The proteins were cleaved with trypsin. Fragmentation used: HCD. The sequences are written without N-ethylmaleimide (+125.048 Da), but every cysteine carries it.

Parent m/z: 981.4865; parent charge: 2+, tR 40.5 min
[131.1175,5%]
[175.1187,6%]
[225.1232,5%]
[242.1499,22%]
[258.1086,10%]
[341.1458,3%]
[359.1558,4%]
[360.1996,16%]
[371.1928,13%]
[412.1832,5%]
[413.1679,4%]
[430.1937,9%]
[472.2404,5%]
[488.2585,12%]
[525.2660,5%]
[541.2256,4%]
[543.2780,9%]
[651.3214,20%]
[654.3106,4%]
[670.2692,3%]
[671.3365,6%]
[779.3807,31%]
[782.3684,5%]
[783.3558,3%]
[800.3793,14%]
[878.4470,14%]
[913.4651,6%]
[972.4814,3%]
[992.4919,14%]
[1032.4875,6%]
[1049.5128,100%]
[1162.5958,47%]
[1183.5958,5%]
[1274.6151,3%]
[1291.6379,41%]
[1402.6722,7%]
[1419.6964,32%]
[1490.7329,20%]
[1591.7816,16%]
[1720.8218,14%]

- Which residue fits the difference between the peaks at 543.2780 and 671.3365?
  Here the gap is 128.0585, a match for glutamine (Q) with its residue mass of 128.0586.

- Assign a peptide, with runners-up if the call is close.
  IQETAQEIGNVQYQGQR (prob. 0.99)

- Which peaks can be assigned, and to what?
  175.12: y1
225.12: b2-NH3
242.15: b2
258.11: internal QE
341.15: internal QET-H2O
359.16: internal QET
360.20: y3
371.19: b3
430.19: internal QETA
472.24: b4
488.26: y4
543.28: b5
651.32: y5
654.31: b6-NH3
671.34: b6
779.38: y6
782.37: b7-H2O
783.36: b7-NH3
800.38: b7
878.45: y7
913.47: b8
972.48: prec-H2O²⁺
992.49: y8
1032.49: y9-NH3
1049.51: y9
1162.60: y10
1183.60: b11
1274.62: y11-NH3
1291.64: y11
1402.67: y12-NH3
1419.70: y12
1490.73: y13
1591.78: y14
1720.82: y15